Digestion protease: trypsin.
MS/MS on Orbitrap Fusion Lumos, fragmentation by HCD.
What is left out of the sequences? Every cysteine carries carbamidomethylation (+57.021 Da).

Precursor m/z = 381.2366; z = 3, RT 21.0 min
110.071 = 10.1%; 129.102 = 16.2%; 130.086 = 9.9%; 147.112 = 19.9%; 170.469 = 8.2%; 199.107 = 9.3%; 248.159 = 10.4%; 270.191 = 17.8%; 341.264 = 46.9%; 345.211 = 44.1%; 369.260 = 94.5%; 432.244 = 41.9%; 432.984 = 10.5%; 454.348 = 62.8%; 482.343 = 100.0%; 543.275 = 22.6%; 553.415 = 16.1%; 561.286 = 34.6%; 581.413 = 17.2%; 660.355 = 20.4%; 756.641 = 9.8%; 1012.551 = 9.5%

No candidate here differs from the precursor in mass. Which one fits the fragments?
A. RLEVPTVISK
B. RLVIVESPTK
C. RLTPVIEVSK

Choose B, RLVIVESPTK. b and y ions matched in the spectrum: 2 for A, 10 for B and 2 for C.

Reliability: near certain, 99%
Fragment ions: y1-18 = 129.102, y1-17 = 130.086, y1 = 147.112, int. PT = 199.107, y2 = 248.159, b2 = 270.191, a3 = 341.264, y3 = 345.211, b3 = 369.260, y4 = 432.244, a4 = 454.348, b4 = 482.343, y5-18 = 543.275, a5 = 553.415, y5 = 561.286, b5 = 581.413, y6 = 660.355